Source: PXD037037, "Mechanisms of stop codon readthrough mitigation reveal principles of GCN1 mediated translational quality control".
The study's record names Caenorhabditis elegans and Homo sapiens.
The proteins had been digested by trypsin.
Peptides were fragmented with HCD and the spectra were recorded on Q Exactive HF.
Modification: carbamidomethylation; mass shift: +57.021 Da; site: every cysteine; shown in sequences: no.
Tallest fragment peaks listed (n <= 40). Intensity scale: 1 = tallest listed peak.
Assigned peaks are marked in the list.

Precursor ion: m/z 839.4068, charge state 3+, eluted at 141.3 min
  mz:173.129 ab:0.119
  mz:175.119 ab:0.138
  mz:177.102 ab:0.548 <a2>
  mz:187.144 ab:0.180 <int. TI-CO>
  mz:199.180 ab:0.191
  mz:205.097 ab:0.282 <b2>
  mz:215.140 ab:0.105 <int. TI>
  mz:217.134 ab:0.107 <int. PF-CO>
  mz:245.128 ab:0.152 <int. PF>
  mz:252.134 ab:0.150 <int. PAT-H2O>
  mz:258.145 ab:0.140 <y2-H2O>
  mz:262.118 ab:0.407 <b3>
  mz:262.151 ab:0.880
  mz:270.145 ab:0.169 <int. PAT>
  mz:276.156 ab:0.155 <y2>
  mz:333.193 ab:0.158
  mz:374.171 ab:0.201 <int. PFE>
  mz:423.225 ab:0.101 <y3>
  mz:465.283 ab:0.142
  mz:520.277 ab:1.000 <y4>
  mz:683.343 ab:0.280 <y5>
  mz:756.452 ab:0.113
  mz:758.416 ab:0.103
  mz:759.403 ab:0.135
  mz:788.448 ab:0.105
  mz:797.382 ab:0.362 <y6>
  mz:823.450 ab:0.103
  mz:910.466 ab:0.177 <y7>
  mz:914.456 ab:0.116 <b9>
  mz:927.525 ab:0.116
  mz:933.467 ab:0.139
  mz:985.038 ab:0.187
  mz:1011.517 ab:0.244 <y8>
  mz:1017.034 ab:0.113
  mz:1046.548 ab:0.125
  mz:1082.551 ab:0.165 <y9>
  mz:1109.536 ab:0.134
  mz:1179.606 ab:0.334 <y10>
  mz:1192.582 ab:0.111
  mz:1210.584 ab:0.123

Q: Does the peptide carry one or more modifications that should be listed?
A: Yes, it is modified: oxidation on M5 and oxidation on M11.

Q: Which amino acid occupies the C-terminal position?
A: Lysine, i.e. K.

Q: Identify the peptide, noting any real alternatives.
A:
  GFGVM[Oxidation]LGHVFM[Oxidation]EPATINYPFEK [99%]

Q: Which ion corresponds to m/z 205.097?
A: m/z 205.097 = b2; the first 2 residues (GF), charge 1+.

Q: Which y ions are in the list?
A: y2, y3, y4, y5, y6, y7, y8, y9 and y10.